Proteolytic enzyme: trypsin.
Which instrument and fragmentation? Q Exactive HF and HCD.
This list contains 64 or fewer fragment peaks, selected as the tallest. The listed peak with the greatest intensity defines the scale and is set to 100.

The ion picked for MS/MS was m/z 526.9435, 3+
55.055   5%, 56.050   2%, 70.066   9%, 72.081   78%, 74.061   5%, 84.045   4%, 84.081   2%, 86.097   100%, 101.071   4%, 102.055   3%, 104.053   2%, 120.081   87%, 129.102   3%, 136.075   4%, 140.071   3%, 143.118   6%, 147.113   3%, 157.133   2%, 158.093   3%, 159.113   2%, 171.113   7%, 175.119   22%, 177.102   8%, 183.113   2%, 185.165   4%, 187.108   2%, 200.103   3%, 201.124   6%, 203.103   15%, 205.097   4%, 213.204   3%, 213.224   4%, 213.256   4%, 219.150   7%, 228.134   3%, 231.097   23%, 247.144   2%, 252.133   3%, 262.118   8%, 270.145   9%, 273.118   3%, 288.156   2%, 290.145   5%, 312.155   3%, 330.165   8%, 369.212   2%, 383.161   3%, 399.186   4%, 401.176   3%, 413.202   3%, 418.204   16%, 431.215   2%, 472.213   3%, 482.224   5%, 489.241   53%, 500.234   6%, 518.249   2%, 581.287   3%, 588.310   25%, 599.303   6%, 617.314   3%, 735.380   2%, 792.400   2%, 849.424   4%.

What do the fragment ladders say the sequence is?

The neutral mass calculated from the precursor m/z 526.9435 and charge 3+ is 1577.809 Da.

The y-ion series, read from the C-terminus, with a start of 19.018 (water plus a proton):
y1 175.119: +156.101 = R
y2 290.145: +115.026 = D
y3 418.204: +128.059 = Q
y4 489.241: +71.037 = A
y5 588.310: +99.069 = V
y6 735.380: +147.070 = F
y7 792.400: +57.020 = G
y8 849.424: +57.024 = G
Between the last y ion and the whole peptide (MH+): 729.39 = residues left unassigned

b ions: N-terminus first, starting mass one proton (1.007):
b2 231.097: +230.090 = a gap consistent with E + T, or M + V
b3 330.165: +99.068 = V
b4 431.215: +101.050 = T
b5 518.249: +87.034 = S
b6 617.314: +99.065 = V

From b 617.314, y 849.424 and the neutral mass: 113.09 = L/I

So far the sequence reads [230.090 Da]VTSVLGGFVAQDR, with masses in place of the unread parts. Each L may be isoleucine.

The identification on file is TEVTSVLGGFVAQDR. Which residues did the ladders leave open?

Gap 230.090 -> TE (230.090)
Peptide mass: 1577.805 Da (calculated).

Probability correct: 99%
Marked peaks:
mz,ion
175.119,y1
290.145,y2
418.204,y3
489.241,y4
588.310,y5
735.380,y6
792.400,y7
849.424,y8
231.097,b2
330.165,b3
431.215,b4
518.249,b5
617.314,b6
158.093,y1-NH3
273.118,y2-NH3
401.176,y3-NH3
472.213,y4-NH3
312.155,b3-H2O
413.202,b4-H2O
500.234,b5-H2O
599.303,b6-H2O
74.061,a1
203.103,a2
143.118,int(LG-CO)
159.113,int(SV-CO)
171.113,int(LG)
177.102,int(GF-CO)
183.113,int(VT-H2O)
187.108,int(SV)
200.103,int(AQ)
201.124,int(VT)
205.097,int(GF)
219.150,int(FV-CO)
228.134,int(LGG)
247.144,int(FV)
262.118,int(GGF)
270.145,int(VTS-H2O)
288.156,int(VTS)
72.081,imm(V)
84.045,imm(E-H2O)
86.097,imm(L/I)
101.071,imm(Q)
102.055,imm(E)
120.081,imm(F)